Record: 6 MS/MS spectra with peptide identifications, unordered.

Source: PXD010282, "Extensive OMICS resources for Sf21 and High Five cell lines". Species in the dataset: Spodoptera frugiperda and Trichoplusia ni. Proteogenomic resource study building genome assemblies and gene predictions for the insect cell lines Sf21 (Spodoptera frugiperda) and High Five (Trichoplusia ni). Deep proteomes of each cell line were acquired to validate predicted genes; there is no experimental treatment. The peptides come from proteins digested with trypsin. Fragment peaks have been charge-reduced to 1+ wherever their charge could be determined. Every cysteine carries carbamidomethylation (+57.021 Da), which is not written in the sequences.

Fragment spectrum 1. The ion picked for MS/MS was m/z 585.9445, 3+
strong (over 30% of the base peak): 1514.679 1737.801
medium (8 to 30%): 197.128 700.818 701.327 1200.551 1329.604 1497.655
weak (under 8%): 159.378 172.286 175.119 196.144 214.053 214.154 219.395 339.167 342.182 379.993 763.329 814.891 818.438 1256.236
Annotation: 175.119 y1+ +R | 1200.551 y10+ | 1329.604 y11+ +E | 700.818 y12++ +A | 1514.679 y13+ +N | 1497.655 y13-NH3+ | 339.167 b3-NH3+ | 214.154 a2+
Best hit: QINAESGAHCELDRR
Estimated confidence: 90%
Runners-up: none in contention
Error: -0.1 ppm; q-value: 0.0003; Order taken from the database: Q1-I2, S6-R14

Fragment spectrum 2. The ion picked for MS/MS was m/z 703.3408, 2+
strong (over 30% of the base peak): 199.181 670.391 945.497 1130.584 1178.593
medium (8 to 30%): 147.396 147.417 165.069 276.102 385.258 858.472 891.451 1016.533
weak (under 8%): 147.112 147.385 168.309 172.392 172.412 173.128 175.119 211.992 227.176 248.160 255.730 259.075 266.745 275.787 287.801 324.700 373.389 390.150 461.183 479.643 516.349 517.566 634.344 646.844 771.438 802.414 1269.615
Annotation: 175.119 y1+ +R | 385.258 y3+ +PL | 670.391 y6+ +PST | 771.438 y7+ +T | 858.472 y8+ +S | 945.497 y9+ +S | 1016.533 y10+ +A | 1130.584 y11+ +N | 276.102 b2+ +M[Oxidation]Q | 390.150 b3+ +N | 461.183 b4+ +A | 259.075 b2-NH3+
Best hit: M[Oxidation]QNASSTPSTPLR
Estimated confidence: 99%
Runners-up: none in contention
Error: +0.2 ppm; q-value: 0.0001; Order taken from the database: M1-Q2, P8-T10, P11-L12

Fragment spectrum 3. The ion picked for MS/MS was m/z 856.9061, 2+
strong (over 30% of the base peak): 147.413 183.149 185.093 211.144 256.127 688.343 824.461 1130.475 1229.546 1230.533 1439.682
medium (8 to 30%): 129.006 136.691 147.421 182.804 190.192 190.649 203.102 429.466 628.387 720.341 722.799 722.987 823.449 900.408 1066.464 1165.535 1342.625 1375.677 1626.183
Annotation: 900.408 y7+ | 1130.475 y9+ +DD | 1229.546 y10+ +V | 1342.625 y11+ +I | 1439.682 y12+ +P | 720.341 y12++ | 203.102 b2+ +TT | 1165.535 y10-CH4SO+ | 1375.677 y12-CH4SO+ | 688.343 y12-CH4SO++ | 185.093 b2-H2O+ | 256.127 b3-H2O+
Best hit: TTAPIVDDM[Oxidation]SIQYDK
Estimated confidence: 90%
Runners-up: none in contention
Error: +0.1 ppm; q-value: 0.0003; Order taken from the database: M9-K15

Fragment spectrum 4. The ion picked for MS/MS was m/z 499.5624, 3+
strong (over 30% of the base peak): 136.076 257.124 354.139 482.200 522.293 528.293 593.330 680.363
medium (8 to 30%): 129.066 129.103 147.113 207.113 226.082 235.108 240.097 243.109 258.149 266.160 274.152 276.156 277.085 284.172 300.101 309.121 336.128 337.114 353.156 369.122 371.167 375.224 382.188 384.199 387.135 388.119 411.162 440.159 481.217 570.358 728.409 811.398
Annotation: 147.113 y1+ +K | 284.172 y2+ +H | 528.293 y4+ +PF | 728.409 y6+ +SI | 235.108 b2+ +YA | 129.103 y1-H2O+ | 266.160 y2-H2O+ | 207.113 a2+ | 382.188 PFH internal | 136.076 Imm-Y
Best hit: YAEEM[Oxidation]ESIPFHK
Estimated confidence: 90%
Runners-up: none in contention
Error: +0.0 ppm; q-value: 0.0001; Order taken from the database: Y1-A2, E3-E6, S7-I8, P9-F10

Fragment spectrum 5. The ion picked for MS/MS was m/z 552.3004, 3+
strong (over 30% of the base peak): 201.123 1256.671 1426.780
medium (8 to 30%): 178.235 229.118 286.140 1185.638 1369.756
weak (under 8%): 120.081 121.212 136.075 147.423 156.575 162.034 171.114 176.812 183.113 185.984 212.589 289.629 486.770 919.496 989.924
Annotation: 486.770 y9++ | 1185.638 y11+ +NV | 1256.671 y12+ +A | 1369.756 y13+ +L | 1426.780 y14+ +G | 229.118 b2+ +DL | 286.140 b3+ +G | 201.123 a2+ | 171.114 LG internal
Best hit: DLGLANVGIALDDRGR
Estimated confidence: 90%
Runners-up: none in contention
Error: -0.3 ppm; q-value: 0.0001; Order taken from the database: D1-L2, N6-V7, G8-R16

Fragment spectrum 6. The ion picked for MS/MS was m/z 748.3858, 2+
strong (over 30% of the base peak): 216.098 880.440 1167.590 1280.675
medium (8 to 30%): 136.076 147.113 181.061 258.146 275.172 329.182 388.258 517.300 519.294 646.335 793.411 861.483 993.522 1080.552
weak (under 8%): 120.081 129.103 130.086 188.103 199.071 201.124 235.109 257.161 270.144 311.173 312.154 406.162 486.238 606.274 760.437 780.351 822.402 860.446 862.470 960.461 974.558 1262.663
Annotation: 147.113 y1+ +K | 275.172 y2+ +Q | 388.258 y3+ +L | 517.300 y4+ +E | 646.335 y5+ +E | 793.411 y6+ +F | 880.440 y7+ +S | 993.522 y8+ +L | 1080.552 y9+ +S | 1167.590 y10+ +S | 1280.675 y11+ +L | 216.098 b2+ +SQ | 329.182 b3+ +L | 129.103 y1-H2O+ | 130.086 y1-NH3+ | 257.161 y2-H2O+ | 258.146 y2-NH3+ | 1262.663 y11-H2O+ | 199.071 b2-NH3+ | 311.173 b3-H2O+ | 312.154 b3-NH3+ | 188.103 a2+ | 201.124 LS internal | 235.109 SF internal | 406.162 FEE internal | 120.081 Imm-F
Best hit: SQLSSLSFEELQK
Estimated confidence: 99%
Runners-up: none in contention
Error: +0.3 ppm; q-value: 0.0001; Order taken from the database: S1-Q2